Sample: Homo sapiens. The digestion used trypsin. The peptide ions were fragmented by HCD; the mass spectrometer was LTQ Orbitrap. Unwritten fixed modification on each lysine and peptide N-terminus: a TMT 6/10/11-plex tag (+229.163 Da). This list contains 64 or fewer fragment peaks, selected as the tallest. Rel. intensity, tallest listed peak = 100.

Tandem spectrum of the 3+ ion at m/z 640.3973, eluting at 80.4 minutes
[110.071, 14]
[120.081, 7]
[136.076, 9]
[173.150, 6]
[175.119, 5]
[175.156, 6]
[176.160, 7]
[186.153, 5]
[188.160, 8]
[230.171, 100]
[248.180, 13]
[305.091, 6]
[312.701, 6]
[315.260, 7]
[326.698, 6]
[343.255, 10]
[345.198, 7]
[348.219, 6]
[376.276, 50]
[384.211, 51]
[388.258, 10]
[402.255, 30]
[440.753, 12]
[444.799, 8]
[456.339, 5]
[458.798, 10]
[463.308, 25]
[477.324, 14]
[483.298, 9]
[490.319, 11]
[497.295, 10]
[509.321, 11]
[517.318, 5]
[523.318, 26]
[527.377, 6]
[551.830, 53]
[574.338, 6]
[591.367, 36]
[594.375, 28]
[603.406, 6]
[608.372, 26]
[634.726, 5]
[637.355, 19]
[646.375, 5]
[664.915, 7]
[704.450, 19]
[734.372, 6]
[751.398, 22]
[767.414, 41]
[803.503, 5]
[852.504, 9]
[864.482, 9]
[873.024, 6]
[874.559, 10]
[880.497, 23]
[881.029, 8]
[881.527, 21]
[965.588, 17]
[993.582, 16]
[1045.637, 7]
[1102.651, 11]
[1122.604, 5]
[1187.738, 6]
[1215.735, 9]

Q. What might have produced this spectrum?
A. SKELEGLINTK
Match confidence: 0.99

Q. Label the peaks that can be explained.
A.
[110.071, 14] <?>
[120.081, 7] <?>
[136.076, 9] <?>
[173.150, 6] <?>
[175.119, 5] <?>
[175.156, 6] <?>
[176.160, 7] <?>
[186.153, 5] <?>
[188.160, 8] <?>
[230.171, 100] <tag ion>
[248.180, 13] <?>
[305.091, 6] <?>
[312.701, 6] <?>
[315.260, 7] <?>
[326.698, 6] <?>
[343.255, 10] <?>
[345.198, 7] <?>
[348.219, 6] <?>
[376.276, 50] <y1>
[384.211, 51] <?>
[388.258, 10] <?>
[402.255, 30] <b3++>
[440.753, 12] <?>
[444.799, 8] <?>
[456.339, 5] <?>
[458.798, 10] <b4++>
[463.308, 25] <?>
[477.324, 14] <y2>
[483.298, 9] <?>
[490.319, 11] <?>
[497.295, 10] <?>
[509.321, 11] <?>
[517.318, 5] <?>
[523.318, 26] <b5++>
[527.377, 6] <?>
[551.830, 53] <b6++>
[574.338, 6] <y3-NH3>
[591.367, 36] <y3>
[594.375, 28] <?>
[603.406, 6] <?>
[608.372, 26] <b7++>
[634.726, 5] <precursor-NH3+++>
[637.355, 19] <?>
[646.375, 5] <?>
[664.915, 7] <b8++>
[704.450, 19] <y4>
[734.372, 6] <?>
[751.398, 22] <?>
[767.414, 41] <?>
[803.503, 5] <b3>
[852.504, 9] <?>
[864.482, 9] <?>
[873.024, 6] <?>
[874.559, 10] <y6>
[880.497, 23] <?>
[881.029, 8] <?>
[881.527, 21] <?>
[965.588, 17] <?>
[993.582, 16] <?>
[1045.637, 7] <b5>
[1102.651, 11] <b6>
[1122.604, 5] <?>
[1187.738, 6] <a7>
[1215.735, 9] <b7>

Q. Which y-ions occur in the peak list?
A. y1, y2, y3, y4 and y6.

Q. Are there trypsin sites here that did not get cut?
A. No cut occurred after K2, so the count is 1.

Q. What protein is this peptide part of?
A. DNA mismatch repair protein Msh3 (MSH3, P20585), residues 1090 to 1100.

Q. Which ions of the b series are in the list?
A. b3, b4, b5, b6, b7 and b8.